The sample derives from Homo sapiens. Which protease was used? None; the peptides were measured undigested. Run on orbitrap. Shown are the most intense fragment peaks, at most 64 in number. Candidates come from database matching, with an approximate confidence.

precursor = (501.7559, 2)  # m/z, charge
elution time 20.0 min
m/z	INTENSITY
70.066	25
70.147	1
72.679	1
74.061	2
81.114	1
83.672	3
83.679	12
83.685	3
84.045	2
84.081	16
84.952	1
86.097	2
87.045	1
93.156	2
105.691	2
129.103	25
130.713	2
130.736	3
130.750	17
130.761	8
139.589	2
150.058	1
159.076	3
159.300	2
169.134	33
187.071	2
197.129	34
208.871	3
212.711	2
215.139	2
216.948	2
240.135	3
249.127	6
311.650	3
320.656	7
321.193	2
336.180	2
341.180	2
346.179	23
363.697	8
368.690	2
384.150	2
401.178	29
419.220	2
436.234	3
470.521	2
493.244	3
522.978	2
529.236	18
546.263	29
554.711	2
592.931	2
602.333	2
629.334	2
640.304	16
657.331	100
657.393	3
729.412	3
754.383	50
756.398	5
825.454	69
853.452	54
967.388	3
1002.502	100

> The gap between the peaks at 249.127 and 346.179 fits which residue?
The step is 97.052; proline (P) has residue mass 97.053 and matches it.

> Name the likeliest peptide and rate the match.
REDQKPVM (prob. 0.99)

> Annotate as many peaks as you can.
70.066 -> P immonium, 84.045 -> E-H2O immonium, 84.081 -> K-NH3 immonium, 150.058 -> y1, 169.134 -> PV-CO internal, 197.129 -> PV internal, 249.127 -> y2, 320.656 -> b5-NH3++, 346.179 -> y3, 368.690 -> b6-H2O++, 384.150 -> b3-NH3, 401.178 -> b3, 493.244 -> p-NH3++, 529.236 -> b4, 602.333 -> y5, 629.334 -> a5, 640.304 -> b5-NH3, 657.331 -> b5, 754.383 -> b6, 825.454 -> a7, 853.452 -> b7, 1002.502 -> p

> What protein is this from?
HLA class II histocompatibility antigen gamma chain (CD74, P04233), residues 10 to 17.

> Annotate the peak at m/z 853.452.
Ion: b7. m/z: 853.452. Corresponds to the first 7 residues (REDQKPV), charge 1+.

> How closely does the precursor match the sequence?
The calculated m/z is 501.7555, so the error is +0.8 ppm.

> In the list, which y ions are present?
y1, y2, y3 and y5.